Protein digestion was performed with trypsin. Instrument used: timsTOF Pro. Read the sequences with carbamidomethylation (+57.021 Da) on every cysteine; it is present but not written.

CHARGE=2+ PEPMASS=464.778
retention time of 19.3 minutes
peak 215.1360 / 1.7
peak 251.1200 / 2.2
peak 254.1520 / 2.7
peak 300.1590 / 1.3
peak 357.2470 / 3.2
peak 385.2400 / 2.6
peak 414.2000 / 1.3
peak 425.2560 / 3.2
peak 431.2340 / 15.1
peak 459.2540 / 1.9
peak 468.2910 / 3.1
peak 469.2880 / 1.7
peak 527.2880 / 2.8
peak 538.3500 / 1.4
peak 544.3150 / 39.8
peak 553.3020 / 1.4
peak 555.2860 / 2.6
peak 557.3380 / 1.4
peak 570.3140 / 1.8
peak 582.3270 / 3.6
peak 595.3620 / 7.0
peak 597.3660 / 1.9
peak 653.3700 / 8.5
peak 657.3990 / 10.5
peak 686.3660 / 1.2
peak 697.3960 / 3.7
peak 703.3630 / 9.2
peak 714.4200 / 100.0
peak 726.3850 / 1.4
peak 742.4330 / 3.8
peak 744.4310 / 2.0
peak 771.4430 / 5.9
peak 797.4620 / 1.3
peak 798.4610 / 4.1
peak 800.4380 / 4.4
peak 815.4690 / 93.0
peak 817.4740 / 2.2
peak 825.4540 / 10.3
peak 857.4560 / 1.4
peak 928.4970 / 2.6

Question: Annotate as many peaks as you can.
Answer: b(2) (215.1360) | b(3)-H2O (254.1520) | y(3)-NH3 (300.1590) | a(4) (357.2470) | b(4) (385.2400) | y(4)-NH3 (414.2000) | y(4) (431.2340) | y(5)-NH3 (527.2880) | y(5) (544.3150) | y(6) (657.3990) | y(7)-NH3 (697.3960) | y(7) (714.4200) | y(8)-H2O (797.4620) | y(8) (815.4690)

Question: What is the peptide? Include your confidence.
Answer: ITGILNAAR (almost certain)